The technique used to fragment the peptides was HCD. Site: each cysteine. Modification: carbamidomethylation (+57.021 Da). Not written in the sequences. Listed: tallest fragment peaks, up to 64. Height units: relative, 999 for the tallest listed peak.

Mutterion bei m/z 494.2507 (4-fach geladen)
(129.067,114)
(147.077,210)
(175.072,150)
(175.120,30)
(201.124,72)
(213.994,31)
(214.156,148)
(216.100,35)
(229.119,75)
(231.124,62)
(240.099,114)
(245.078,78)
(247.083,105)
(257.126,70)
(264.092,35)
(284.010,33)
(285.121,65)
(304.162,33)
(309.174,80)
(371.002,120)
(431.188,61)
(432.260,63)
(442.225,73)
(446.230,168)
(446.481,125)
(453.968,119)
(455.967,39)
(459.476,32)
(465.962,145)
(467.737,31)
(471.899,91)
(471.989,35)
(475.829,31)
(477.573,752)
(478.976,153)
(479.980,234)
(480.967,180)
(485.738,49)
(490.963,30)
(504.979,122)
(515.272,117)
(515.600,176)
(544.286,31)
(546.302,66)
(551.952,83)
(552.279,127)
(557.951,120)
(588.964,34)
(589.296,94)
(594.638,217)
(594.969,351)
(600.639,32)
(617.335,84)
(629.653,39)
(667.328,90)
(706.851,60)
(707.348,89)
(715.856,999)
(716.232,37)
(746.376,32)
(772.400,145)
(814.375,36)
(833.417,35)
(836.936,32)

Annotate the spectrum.
y(1) +R = 175.120; y(2) +E = 304.162; y(3) +K = 432.260; y(4) +N = 546.302; y(5) +A = 617.335; y(5)²⁺ = 309.174; y(6) +E = 746.376; y(7) +S = 833.417; y(8)²⁺ +T = 467.737; y(11)²⁺ +NRE = 667.328; y(12)²⁺ +P = 715.856; y(12)³⁺ = 477.573; y(13)²⁺ +I = 772.400; y(13)³⁺ = 515.272; y(14)³⁺ +Q = 557.951; y(15)³⁺ +Q = 600.639; y(16)³⁺ +S = 629.653; b(2) +SS = 175.072; b(4) +QQ = 431.188; y(12)-H2O²⁺ = 706.851; y(12)-NH3²⁺ = 707.348; b(3)-H2O = 285.121; a(2) = 147.077; internal-SQ = 216.100; internal-QQ = 257.126

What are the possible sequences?
SSQQIPNRETSEANKER
Posterior probability: 99%

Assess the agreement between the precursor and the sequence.
Calculated m/z: 494.2463; error: +8.8 ppm.

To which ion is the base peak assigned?
At m/z 715.856: y(12)²⁺, corresponding to the last 12 residues (PNRETSEANKER), charge 2+.

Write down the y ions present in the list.
y1, y2, y3, y4, y5, y6, y7, y8, y11, y12, y13, y14, y15 and y16.

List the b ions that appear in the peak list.
b2 and b4.